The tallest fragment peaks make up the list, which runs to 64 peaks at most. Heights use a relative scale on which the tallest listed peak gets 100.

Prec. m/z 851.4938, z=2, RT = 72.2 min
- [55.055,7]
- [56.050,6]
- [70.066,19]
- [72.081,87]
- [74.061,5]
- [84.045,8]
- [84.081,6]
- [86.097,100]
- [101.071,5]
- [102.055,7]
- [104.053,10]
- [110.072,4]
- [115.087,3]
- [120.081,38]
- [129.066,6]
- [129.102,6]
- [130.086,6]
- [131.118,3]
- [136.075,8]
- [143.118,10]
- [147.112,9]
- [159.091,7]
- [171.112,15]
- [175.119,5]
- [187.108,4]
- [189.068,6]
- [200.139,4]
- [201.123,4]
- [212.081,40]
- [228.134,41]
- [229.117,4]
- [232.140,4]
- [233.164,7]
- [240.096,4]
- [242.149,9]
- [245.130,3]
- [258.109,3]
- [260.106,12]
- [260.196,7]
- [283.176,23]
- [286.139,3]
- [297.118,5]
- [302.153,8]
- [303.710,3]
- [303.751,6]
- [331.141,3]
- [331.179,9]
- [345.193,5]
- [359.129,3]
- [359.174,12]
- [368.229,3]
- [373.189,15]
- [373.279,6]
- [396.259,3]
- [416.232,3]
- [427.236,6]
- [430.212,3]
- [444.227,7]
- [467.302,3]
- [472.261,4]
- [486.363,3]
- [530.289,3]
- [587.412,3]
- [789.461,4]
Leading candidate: VAGMLASGLISDTLLLK, 0.99
PTMs: none | Chemical formula: C76H136N18O23S | Mass error: -0.9 ppm | Intensity explained: 60% | Bond coverage: 10 of 16 | Precursor neutral mass: 1700.973 Da | Residues the ladder does not order: V1-A2, A6-I10, S11-D12
Labelled peaks: 147.112: y1 | 260.196: y2 | 373.279: y3 | 486.363: y4 | 587.412: y5 | 789.461: y7 | 171.112: b2 | 228.134: b3 | 359.174: b4 | 472.261: b5 | 129.102: y1-H2O | 130.086: y1-NH3 | 143.118: a2 | 200.139: a3 | 331.179: a4 | 101.071: int. AG-CO | 129.066: int. AG | 189.068: int. GM | 201.123: int. IS | 245.130: int. ML | 260.106: int. AGM | 302.153: int. GML | 373.189: int. AGML | 72.081: Imm-V | 74.061: Imm-T | 84.081: Imm-K-NH3 | 86.097: Imm-L/I | 104.053: Imm-M

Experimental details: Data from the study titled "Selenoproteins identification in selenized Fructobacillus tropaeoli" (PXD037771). Source organism: Fructobacillus tropaeoli. Sample details: strain: CRL 2034; material: cell-free extract; medium: MRSf; time: 24 h growth; extract: size-exclusion chromatography selenium peak fraction, trypsin digest. The digest was prepared with trypsin. Fragment spectra were generated by HCD and measured on Q Exactive HF.